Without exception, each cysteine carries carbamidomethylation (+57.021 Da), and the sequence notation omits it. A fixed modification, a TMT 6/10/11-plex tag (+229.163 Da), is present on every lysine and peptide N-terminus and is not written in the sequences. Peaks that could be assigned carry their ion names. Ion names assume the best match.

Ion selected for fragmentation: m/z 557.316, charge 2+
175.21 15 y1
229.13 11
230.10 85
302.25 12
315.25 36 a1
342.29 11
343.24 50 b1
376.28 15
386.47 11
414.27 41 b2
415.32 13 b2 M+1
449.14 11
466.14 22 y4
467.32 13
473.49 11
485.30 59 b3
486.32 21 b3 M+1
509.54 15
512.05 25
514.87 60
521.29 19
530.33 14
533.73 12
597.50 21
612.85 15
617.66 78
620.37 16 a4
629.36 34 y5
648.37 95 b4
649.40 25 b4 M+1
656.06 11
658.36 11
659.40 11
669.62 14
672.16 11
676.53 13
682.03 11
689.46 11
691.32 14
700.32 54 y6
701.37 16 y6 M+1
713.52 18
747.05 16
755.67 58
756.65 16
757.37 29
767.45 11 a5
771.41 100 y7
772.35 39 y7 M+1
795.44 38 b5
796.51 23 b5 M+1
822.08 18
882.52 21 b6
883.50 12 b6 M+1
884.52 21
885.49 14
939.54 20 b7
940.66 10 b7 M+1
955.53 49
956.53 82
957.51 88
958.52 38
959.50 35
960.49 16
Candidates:
  LAAYFSGR: 99%
PTMs: only the fixed ones
Theoretical neutral mass: 1112.6181 Da
Share of listed intensity explained: 42%
Protein match: GB1/RHD3-type G domain-containing protein (PECAL_3P25230, A0A8J2WYD6)
Stretches of unproven order: none

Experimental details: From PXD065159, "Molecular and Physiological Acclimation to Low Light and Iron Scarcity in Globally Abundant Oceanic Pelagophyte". Sampled organism(s): Pelagomonas calceolata. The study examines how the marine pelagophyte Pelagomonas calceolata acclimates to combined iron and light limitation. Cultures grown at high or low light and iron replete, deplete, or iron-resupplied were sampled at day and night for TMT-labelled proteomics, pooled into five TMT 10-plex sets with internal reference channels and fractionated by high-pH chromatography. Sample details: strain: CCMP1756; material: cells; medium: Aquil synthetic seawater; mixed conditions: iron replete, deplete and resupply at high and low light, day and night, plus pooled reference; fraction: 10. The protease here was trypsin. Acquired on LTQ Orbitrap Velos with CID. Fragment masses are of low resolution, good to about 0.5 m/z.